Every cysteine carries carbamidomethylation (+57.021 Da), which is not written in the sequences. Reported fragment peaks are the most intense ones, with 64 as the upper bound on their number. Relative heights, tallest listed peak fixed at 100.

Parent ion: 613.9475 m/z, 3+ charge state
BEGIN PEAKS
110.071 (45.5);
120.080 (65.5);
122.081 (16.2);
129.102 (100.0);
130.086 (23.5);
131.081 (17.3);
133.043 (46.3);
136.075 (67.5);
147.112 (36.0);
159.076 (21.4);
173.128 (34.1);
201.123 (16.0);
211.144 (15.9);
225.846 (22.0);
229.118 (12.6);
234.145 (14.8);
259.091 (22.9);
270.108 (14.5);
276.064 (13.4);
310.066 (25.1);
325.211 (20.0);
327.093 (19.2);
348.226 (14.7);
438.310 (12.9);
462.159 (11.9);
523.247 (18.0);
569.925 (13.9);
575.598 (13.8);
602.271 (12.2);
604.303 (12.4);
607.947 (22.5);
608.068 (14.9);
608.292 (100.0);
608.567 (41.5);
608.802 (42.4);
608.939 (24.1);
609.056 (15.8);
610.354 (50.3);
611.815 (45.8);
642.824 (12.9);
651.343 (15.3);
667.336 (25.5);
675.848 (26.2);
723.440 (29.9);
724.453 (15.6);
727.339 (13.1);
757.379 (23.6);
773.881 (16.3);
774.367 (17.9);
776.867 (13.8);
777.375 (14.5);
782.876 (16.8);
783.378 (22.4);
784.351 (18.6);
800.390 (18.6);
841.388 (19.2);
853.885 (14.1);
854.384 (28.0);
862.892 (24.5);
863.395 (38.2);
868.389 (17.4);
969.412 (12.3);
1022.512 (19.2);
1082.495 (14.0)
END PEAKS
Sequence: NN[Ammonia-loss]DYQSIEELKDNFK [0.50] or N[Ammonia-loss]NDYQSIEELKDNFK [0.20]
The fragments leave the site open.
Measured neutral mass: 1838.821 Da
Peak identities for the first candidate:
BEGIN PEAKS
110.071 (45.5) unassigned;
120.080 (65.5) imm. F;
122.081 (16.2) unassigned;
129.102 (100.0) y1-18;
130.086 (23.5) y1-17;
131.081 (17.3) unassigned;
133.043 (46.3) unassigned;
136.075 (67.5) imm. Y;
147.112 (36.0) y1;
159.076 (21.4) unassigned;
173.128 (34.1) unassigned;
201.123 (16.0) unassigned;
211.144 (15.9) unassigned;
225.846 (22.0) unassigned;
229.118 (12.6) unassigned;
234.145 (14.8) unassigned;
259.091 (22.9) unassigned;
270.108 (14.5) unassigned;
276.064 (13.4) unassigned;
310.066 (25.1) b3-17;
325.211 (20.0) unassigned;
327.093 (19.2) b3;
348.226 (14.7) unassigned;
438.310 (12.9) unassigned;
462.159 (11.9) unassigned;
523.247 (18.0) y4;
569.925 (13.9) unassigned;
575.598 (13.8) unassigned;
602.271 (12.2) unassigned;
604.303 (12.4) unassigned;
607.947 (22.5) p-18^3+;
608.068 (14.9) unassigned;
608.292 (100.0) unassigned;
608.567 (41.5) unassigned;
608.802 (42.4) unassigned;
608.939 (24.1) unassigned;
609.056 (15.8) unassigned;
610.354 (50.3) unassigned;
611.815 (45.8) y10^2+;
642.824 (12.9) unassigned;
651.343 (15.3) y5;
667.336 (25.5) y11-17^2+;
675.848 (26.2) y11^2+;
723.440 (29.9) unassigned;
724.453 (15.6) unassigned;
727.339 (13.1) unassigned;
757.379 (23.6) y12^2+;
773.881 (16.3) unassigned;
774.367 (17.9) unassigned;
776.867 (13.8) unassigned;
777.375 (14.5) unassigned;
782.876 (16.8) unassigned;
783.378 (22.4) unassigned;
784.351 (18.6) unassigned;
800.390 (18.6) unassigned;
841.388 (19.2) unassigned;
853.885 (14.1) unassigned;
854.384 (28.0) unassigned;
862.892 (24.5) unassigned;
863.395 (38.2) y14^2+;
868.389 (17.4) unassigned;
969.412 (12.3) unassigned;
1022.512 (19.2) y8;
1082.495 (14.0) unassigned
END PEAKS

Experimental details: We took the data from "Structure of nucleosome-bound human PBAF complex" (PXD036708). The specimen is from Homo sapiens. Conditions of this sample: strain: Expi293F; material: purified recombinant PBAF complex bound to acetylated nucleosome; treatment: DSS cross-linking with ADP-BeF3. Digestion: trypsin. The spectra come from Q Exactive, and fragmentation was by HCD.